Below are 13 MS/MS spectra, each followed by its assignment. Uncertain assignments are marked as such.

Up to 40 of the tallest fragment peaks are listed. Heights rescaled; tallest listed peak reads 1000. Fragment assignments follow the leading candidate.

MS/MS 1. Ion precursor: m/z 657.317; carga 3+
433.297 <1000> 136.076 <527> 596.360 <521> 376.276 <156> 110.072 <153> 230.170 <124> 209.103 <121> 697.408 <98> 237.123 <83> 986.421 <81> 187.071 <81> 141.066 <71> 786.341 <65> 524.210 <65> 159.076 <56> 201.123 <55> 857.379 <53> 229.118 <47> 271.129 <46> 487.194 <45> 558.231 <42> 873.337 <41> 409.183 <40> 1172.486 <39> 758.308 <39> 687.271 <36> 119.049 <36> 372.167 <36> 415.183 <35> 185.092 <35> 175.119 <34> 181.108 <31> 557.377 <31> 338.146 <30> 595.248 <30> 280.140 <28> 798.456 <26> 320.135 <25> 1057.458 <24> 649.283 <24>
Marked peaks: 376.276 y1 +K[+229.1629] | 433.297 y2 +G | 596.360 y3 +Y | 697.408 y4 +T | 798.456 y5 +T | 187.071 b2 +AD | 415.183 b4 +ID | 649.283 b6 +YA | 786.341 b7 +H | 857.379 b8 +A | 986.421 b9 +E | 1057.458 b10 +A | 1172.486 b11 +D | 159.076 a2 | 181.108 int. AH-CO | 201.123 int. DI-CO | 209.103 int. AH | 229.118 int. DI | 280.140 int. AHA | 320.135 int. HAE-H2O | 338.146 int. HAE | 372.167 int. YAH | 409.183 int. AHAE | 487.194 int. DYAH | 110.072 immonium H | 136.076 immonium Y | 230.170 intact tag
Best hit: ADIDYAHAEADTTYGK[+229.1629]
Probability correct: 99%
Modifications: a TMT 6/10/11-plex tag on K16; Elemental formula: C83[13C]4H129N20[15N]O31; Monoisotopic mass: 1968.9268 Da; Bond coverage: 12 of 15

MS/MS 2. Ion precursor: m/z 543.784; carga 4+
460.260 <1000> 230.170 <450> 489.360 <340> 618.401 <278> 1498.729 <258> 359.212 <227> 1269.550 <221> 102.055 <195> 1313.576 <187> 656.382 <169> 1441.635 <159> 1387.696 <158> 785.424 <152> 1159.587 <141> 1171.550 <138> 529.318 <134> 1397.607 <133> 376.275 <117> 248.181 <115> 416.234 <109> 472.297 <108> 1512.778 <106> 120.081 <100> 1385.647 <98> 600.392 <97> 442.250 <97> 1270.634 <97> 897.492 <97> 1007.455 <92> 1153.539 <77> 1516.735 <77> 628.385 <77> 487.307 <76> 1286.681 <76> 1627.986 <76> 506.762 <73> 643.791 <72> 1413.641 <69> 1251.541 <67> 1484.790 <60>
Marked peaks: 489.360 y2 +K[+229.1629]L | 618.401 y3 +E | 506.762 y6^2 +D[+37.9469]QI | 1159.587 y7 +F | 1387.696 y9 +VE | 1516.735 y10 +E | 359.212 b1 +[+229.1629]-E | 460.260 b2 +T | 656.382 b4 +PV | 785.424 b5 +E | 1313.576 b9 | 1441.635 b10 +Q | 600.392 y3-H2O | 1498.729 y10-H2O | 442.250 b2-H2O | 529.318 a3 | 628.385 a4 | 1413.641 a10 | 487.307 int. EK[+229.1629] | 102.055 immonium E | 120.081 immonium F | 230.170 intact tag
Best hit: [+229.1629]-ETPVEVEFDQIEK[+229.1629]L, carrying a calcium ion in place of two protons (+37.947 Da) at an undetermined site
Probability correct: 90%

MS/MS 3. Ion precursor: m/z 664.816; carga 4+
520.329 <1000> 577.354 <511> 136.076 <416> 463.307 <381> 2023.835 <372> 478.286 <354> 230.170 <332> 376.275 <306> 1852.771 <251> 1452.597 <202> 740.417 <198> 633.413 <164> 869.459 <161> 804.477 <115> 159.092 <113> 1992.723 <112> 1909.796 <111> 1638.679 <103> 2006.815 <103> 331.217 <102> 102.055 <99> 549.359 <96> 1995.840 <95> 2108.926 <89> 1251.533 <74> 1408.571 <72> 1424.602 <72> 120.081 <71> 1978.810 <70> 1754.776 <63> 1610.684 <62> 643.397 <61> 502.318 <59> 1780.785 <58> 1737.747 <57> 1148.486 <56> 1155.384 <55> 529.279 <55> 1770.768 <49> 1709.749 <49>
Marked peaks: 376.275 y1 +K[+229.1629] | 463.307 y2 +S | 520.329 y3 +G | 633.413 y4 +L | 804.477 y6 +GN | 331.217 b1 +[+229.1629]-T | 478.286 b2 +F | 577.354 b3 +V | 740.417 b4 +Y | 869.459 b5 +E | 1452.597 b10 | 1638.679 b11 +W | 1737.747 b12 +V | 1852.771 b13 +D | 1909.796 b14 +G | 2023.835 b15 +N | 502.318 y3-H2O | 1770.768 y14-NH3 | 2006.815 b15-NH3 | 549.359 a3 | 1424.602 a10 | 1610.684 a11 | 1709.749 a12 | 1995.840 a15 | 102.055 immonium E | 120.081 immonium F | 136.076 immonium Y | 159.092 immonium W | 230.170 intact tag
Best hit: [+229.1629]-TFVYENGNMEWVDGNLGSK[+229.1629] plus a calcium ion in place of two protons (+37.947 Da), site not determined
Probability correct: 90%

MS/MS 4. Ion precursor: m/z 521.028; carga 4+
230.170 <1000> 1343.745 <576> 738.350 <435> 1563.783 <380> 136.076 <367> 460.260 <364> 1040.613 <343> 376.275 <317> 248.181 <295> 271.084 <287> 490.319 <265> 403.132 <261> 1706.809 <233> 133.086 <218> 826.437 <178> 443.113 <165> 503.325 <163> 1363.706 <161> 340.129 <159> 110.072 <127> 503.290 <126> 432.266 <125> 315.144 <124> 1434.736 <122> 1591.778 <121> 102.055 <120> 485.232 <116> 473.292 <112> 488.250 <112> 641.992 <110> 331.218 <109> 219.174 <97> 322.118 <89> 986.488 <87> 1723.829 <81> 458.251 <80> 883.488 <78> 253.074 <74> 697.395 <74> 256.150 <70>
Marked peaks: 376.275 y1 +K[+229.1629] | 490.319 y2 +N | 1343.745 y9 | 331.218 b1 +[+229.1629]-T | 460.260 b2 +E | 738.350 b4 +YD | 1591.778 b11 | 473.292 y2-NH3 | 432.266 a2 | 1563.783 a11 | 503.325 int. LLYL | 102.055 immonium E | 136.076 immonium Y | 230.170 intact tag
Best hit: [+229.1629]-TEYDLLYLLAENK[+229.1629] with a calcium ion in place of two protons (+37.947 Da); the site is not settled
Probability correct: 40%
Alternatives: none of these (prob. 60%)

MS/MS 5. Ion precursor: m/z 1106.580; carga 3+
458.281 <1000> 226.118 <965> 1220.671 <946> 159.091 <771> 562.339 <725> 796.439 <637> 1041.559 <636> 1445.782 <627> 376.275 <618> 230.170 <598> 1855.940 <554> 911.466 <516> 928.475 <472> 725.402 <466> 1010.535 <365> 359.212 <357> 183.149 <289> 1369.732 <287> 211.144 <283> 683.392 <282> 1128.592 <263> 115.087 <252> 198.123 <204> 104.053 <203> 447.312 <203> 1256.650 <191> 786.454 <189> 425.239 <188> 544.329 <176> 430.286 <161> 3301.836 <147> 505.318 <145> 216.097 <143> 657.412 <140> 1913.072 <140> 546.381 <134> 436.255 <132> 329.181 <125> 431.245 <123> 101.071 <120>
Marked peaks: 376.275 y1 +K[+229.1629] | 505.318 y2 +E | 562.339 y3 +G | 725.402 y4 +Y | 796.439 y5 +A | 911.466 y6 +D | 1010.535 y7 +V | 1220.671 y9 +PI | 1445.782 y11 +PQ | 359.212 b1 +[+229.1629]-E | 458.281 b2 +V | 683.392 b4 +PQ | 928.475 b6 +NM | 1041.559 b7 +L | 1128.592 b8 +S | 1256.650 b9 +Q | 1369.732 b10 +L | 544.329 y3-H2O | 430.286 a2 | 183.149 int. PI-CO | 198.123 int. PQ-CO | 211.144 int. PI | 216.097 int. SQ | 226.118 int. PQ | 329.181 int. LSQ | 425.239 int. PIVD | 436.255 int. PQPI | 101.071 immonium Q | 104.053 immonium M | 159.091 immonium W | 230.170 intact tag
Best hit: [+229.1629]-EVPQNMLSQLADGGW[+15.9949]PQPIVDAYGEK[+229.1629] at M+1
Probability correct: 90%
Modifications: a TMT 6/10/11-plex tag on the N-terminus, oxidation on W15 and a TMT 6/10/11-plex tag on K26; Elemental formula: C142[13C]8H232N34[15N]2O46S; Monoisotopic mass: 3315.6851 Da; Bond coverage: 17 of 25

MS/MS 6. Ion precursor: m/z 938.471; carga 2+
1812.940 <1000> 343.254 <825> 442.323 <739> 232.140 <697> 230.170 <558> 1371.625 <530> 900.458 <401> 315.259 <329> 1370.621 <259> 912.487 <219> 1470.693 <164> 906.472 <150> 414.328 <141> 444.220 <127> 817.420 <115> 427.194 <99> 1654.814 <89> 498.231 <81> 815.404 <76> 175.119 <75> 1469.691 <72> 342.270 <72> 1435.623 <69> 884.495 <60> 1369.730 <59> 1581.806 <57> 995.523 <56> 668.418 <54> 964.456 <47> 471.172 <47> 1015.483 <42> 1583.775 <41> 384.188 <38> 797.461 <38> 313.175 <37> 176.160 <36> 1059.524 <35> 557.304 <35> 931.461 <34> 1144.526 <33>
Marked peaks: 175.119 y1 +R | 232.140 y2 +G | 444.220 y4 +PD | 557.304 y5 +L | 817.420 y7 +PY | 964.456 y8 +M[+15.9949] | 343.254 b1 +[+229.1629]-I | 442.323 b2 +V | 668.418 b4 +PE | 797.461 b5 +E | 912.487 b6 +D | 1059.524 b7 +M[+15.9949] | 427.194 y4-NH3 | 900.458 y8-CH4SO | 1015.483 y9-CH4SO | 1144.526 y10-CH4SO | 1370.621 y12-CH4SO | 1469.691 y13-CH4SO | 995.523 b7-CH4SO | 315.259 a1 | 414.328 a2 | 884.495 a6 | 906.472 p-CH4SO^2 | 471.172 int. PEED | 230.170 intact tag
Best hit: [+229.1629]-IVPEEDM[+15.9949]PYLPDGR
Probability correct: 99%
Modifications: a TMT 6/10/11-plex tag on the N-terminus and oxidation on M7; Elemental formula: C80[13C]4H131N18[15N]O27S; Monoisotopic mass: 1874.9287 Da; Bond coverage: 10 of 13

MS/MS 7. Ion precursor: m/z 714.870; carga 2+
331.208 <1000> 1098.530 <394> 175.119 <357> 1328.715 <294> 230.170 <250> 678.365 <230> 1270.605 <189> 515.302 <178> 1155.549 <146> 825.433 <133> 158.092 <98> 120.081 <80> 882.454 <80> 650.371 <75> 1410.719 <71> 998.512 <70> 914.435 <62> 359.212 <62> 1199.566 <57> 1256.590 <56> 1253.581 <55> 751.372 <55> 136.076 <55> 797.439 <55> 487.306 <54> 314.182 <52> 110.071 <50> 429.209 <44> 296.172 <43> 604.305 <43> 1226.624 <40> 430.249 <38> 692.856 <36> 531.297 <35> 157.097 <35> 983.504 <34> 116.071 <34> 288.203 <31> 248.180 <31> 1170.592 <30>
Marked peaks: 175.119 y1 +R | 331.208 y3 +GV | 604.305 y6 +GTD | 751.372 y7 +F | 914.435 y8 +Y | 515.302 b2 +[+229.1629]-GK[+100.0160] | 678.365 b3 +Y | 825.433 b4 +F | 882.454 b5 +G | 983.504 b6 +T | 1098.530 b7 +D | 1155.549 b8 +G | 158.092 y1-NH3 | 314.182 y3-NH3 | 429.209 y4-NH3 | 487.306 a2 | 650.371 a3 | 797.439 a4 | 157.097 int. GV | 120.081 immonium F | 136.076 immonium Y | 230.170 intact tag
Best hit: [+229.1629]-GK[+100.0160]YFGTDGVR
Probability correct: 90%
Modifications: a TMT 6/10/11-plex tag on the N-terminus and succinylation on K2; Elemental formula: C61[13C]4H98N15[15N]O20; Monoisotopic mass: 1427.7248 Da; Bond coverage: 8 of 9

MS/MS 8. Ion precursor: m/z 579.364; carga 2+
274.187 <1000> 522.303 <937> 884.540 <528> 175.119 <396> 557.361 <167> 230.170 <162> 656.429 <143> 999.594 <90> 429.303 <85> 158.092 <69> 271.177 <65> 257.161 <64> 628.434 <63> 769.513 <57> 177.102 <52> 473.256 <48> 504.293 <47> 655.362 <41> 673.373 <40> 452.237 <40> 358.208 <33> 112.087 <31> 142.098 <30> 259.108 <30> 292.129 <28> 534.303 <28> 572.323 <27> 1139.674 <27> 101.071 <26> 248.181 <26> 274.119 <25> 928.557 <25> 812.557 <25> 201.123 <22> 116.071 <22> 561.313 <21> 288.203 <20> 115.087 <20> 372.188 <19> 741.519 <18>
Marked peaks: 175.119 y1 +R | 274.187 y2 +V | 429.303 b2 +K[+229.1629]A | 557.361 b3 +Q | 656.429 b4 +V | 769.513 b5 +I | 884.540 b6 +D | 158.092 y1-NH3 | 257.161 y2-NH3 | 372.188 y3-NH3 | 628.434 a4 | 741.519 a5 | 101.071 immonium Q | 112.087 immonium R-NH3 | 230.170 intact tag
Best hit: K[+229.1629]AQVIDVR
Probability correct: 60%
Alternatives: [+229.1629]-KAQVIDVR (prob. 30%)
Too few site-determining ions to place the modification firmly.

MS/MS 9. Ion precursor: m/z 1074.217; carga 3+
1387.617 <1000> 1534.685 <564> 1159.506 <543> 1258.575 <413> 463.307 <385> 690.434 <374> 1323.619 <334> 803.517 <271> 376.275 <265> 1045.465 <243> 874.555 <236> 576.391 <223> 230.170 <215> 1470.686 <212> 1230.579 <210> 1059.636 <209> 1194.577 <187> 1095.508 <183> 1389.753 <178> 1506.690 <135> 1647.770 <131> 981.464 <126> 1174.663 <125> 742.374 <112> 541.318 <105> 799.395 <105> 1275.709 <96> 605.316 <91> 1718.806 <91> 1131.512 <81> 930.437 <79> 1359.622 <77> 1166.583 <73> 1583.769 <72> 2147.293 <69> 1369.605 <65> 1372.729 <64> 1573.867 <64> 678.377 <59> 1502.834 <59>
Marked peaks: 376.275 y1 +K[+229.1629] | 463.307 y2 +S | 576.391 y3 +L | 690.434 y4 +N | 803.517 y5 +L | 874.555 y6 +A | 1059.636 y8 +GQ | 1174.663 y9 +D | 1275.709 y10 +T | 1389.753 y11 +N | 1502.834 y12 +I | 1573.867 y13 +A | 605.316 b3 +[+229.1629]-M[+15.9949]ID | 742.374 b4 +H | 799.395 b5 +G | 930.437 b6 +M | 1045.465 b7 +N[+0.9840] | 1159.506 b8 +N | 1258.575 b9 +V | 1387.617 b10 +E | 1534.685 b11 +F | 1647.770 b12 +I | 1718.806 b13 +A | 1372.729 y11-NH3 | 541.318 b3-CH4SO | 678.377 b4-CH4SO | 981.464 b7-CH4SO | 1095.508 b8-CH4SO | 1194.577 b9-CH4SO | 1323.619 b10-CH4SO | 1369.605 b10-H2O | 1470.686 b11-CH4SO | 1583.769 b12-CH4SO | 1131.512 a8 | 1230.579 a9 | 1359.622 a10 | 1506.690 a11 | 230.170 intact tag
Best hit: [+229.1629]-M[+15.9949]IDHGMN[+0.9840]NVEFIAINTDGQALNLSK[+229.1629]
Probability correct: 90%
Modifications: a TMT 6/10/11-plex tag on the N-terminus, oxidation on M1, deamidation on N7 and a TMT 6/10/11-plex tag on K25; Elemental formula: C133[13C]8H228N34[15N]2O45S2; Monoisotopic mass: 3219.6310 Da; Bond coverage: 21 of 24

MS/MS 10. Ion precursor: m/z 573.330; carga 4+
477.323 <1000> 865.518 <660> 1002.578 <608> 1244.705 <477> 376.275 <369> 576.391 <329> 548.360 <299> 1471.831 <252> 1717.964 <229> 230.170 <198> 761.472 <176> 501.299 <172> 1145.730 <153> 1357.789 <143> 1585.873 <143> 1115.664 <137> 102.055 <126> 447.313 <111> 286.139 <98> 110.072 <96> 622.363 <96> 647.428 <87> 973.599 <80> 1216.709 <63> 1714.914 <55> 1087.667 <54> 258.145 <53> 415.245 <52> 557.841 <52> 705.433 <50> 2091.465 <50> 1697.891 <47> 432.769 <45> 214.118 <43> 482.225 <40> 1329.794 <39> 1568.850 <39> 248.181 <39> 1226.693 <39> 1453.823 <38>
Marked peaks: 376.275 y1 +K[+229.1629] | 477.323 y2 +T | 576.391 y3 +V | 705.433 y4 +E | 865.518 b3 +[+229.1629]-K[+229.1629]YN[+0.9840] | 1002.578 b4 +H | 1115.664 b5 +I | 1244.705 b6 +E | 1357.789 b7 +L | 1471.831 b8 +N | 1585.873 b9 +N | 1714.914 b10 +E | 1226.693 b6-H2O | 1453.823 b8-H2O | 1568.850 b9-NH3 | 1697.891 b10-NH3 | 1087.667 a5 | 1216.709 a6 | 1329.794 a7 | 102.055 immonium E | 110.072 immonium H | 230.170 intact tag
Best hit: [+229.1629]-K[+229.1629]YN[+0.9840]HIELNNEVTK[+229.1629]
Probability correct: 90%
Alternatives: [+229.1629]-K[+229.1629]YNHIELN[+0.9840]NEVTK[+229.1629] (prob. 5%)
Too few site-determining ions to place the modification firmly.
Modifications: a TMT 6/10/11-plex tag on the N-terminus, a TMT 6/10/11-plex tag on K1, deamidation on N3 and a TMT 6/10/11-plex tag on K13; Elemental formula: C94[13C]12H171N22[15N]3O30; Monoisotopic mass: 2289.2937 Da; Bond coverage: 10 of 12

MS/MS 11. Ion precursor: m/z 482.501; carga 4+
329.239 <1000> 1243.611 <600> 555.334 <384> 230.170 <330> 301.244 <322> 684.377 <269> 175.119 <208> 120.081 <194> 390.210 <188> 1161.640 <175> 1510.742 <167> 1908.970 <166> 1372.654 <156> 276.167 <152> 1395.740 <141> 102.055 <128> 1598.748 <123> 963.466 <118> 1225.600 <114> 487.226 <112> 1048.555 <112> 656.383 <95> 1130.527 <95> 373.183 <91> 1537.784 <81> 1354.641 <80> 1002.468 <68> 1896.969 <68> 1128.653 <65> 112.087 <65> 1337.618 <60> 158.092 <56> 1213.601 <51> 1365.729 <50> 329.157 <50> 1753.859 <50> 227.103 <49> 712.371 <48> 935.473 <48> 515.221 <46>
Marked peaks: no assignments
Best hit: not identified

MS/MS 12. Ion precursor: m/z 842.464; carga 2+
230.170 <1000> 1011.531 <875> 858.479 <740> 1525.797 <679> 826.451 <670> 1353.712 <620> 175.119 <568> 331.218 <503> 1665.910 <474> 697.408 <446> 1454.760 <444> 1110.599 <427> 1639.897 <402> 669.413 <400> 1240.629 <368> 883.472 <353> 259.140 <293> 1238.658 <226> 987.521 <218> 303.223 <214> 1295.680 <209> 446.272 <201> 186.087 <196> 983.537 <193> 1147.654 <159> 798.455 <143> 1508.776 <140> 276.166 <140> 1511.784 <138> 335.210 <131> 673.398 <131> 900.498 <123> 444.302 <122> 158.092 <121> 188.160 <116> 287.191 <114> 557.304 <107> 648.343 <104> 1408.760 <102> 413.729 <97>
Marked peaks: 175.119 y1 +R | 276.166 y2 +T | 446.272 y4 +GI | 673.398 y6 +VQ | 858.479 y8 +GQ | 987.521 y9 +E | 1240.629 y12 +D[-18.0106]GV | 1353.712 y13 +L | 331.218 b1 +[+229.1629]-T | 444.302 b2 +L | 697.408 b5 +D[-18.0106]GV | 826.451 b6 +E | 883.472 b7 +G | 1011.531 b8 +Q | 1110.599 b9 +V | 1238.658 b10 +Q | 1295.680 b11 +G | 1408.760 b12 +I | 158.092 y1-NH3 | 259.140 y2-NH3 | 557.304 y5-NH3 | 303.223 a1 | 669.413 a5 | 798.455 a6 | 983.537 a8 | 186.087 int. GQ | 230.170 intact tag
Best hit: [+229.1629]-TLD[-18.0106]GVEGQVQGITR
Probability correct: 85%
Alternatives: none of these (prob. 15%)
Modifications: a TMT 6/10/11-plex tag on the N-terminus and dehydration on D3; Elemental formula: C69[13C]4H123N20[15N]O24; Monoisotopic mass: 1682.9154 Da; Bond coverage: 11 of 13

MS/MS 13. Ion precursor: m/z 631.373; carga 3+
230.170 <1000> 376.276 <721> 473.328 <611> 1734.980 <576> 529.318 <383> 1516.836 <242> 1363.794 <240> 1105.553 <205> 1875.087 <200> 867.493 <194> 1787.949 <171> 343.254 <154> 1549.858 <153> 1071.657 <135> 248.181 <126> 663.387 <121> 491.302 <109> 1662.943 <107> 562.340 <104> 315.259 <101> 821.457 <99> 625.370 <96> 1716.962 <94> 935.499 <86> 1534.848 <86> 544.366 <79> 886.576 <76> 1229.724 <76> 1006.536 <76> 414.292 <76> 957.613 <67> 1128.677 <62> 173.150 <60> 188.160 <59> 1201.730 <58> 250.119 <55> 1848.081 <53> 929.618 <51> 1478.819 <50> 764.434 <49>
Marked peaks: 376.276 y1 +K[+229.1629] | 491.302 y2 +D | 562.340 y3 +A | 663.387 y4 +T | 764.434 y5 +T | 821.457 y6 +G | 935.499 y7 +N | 1006.536 y8 +A | 1363.794 y9 +K[+229.1629] | 529.318 b3 +[+229.1629]-DIA | 886.576 b4 +K[+229.1629] | 957.613 b5 +A | 1071.657 b6 +N | 1128.677 b7 +G | 1229.724 b8 +T | 1516.836 b11 +TAD | 929.618 a5 | 1201.730 a8 | 625.370 p-H2O^3 | 230.170 intact tag
Best hit: [+229.1629]-DIAK[+229.1629]ANGTTADK[+229.1629]
Probability correct: 95%
Modifications: a TMT 6/10/11-plex tag on the N-terminus, a TMT 6/10/11-plex tag on K4 and a TMT 6/10/11-plex tag on K12; Elemental formula: C73[13C]12H145N18[15N]3O26; Monoisotopic mass: 1891.0983 Da; Bond coverage: 9 of 11

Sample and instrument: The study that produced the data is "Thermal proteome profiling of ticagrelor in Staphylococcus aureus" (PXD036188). Material from Staphylococcus aureus was analysed. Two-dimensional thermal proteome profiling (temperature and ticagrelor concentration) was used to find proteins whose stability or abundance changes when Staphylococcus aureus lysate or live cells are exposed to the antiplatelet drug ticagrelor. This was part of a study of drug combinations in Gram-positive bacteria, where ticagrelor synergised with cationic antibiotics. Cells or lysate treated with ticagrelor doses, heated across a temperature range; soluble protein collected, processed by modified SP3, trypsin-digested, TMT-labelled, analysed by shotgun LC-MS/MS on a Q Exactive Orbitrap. Cleaved with trypsin. The spectra were recorded on Q Exactive.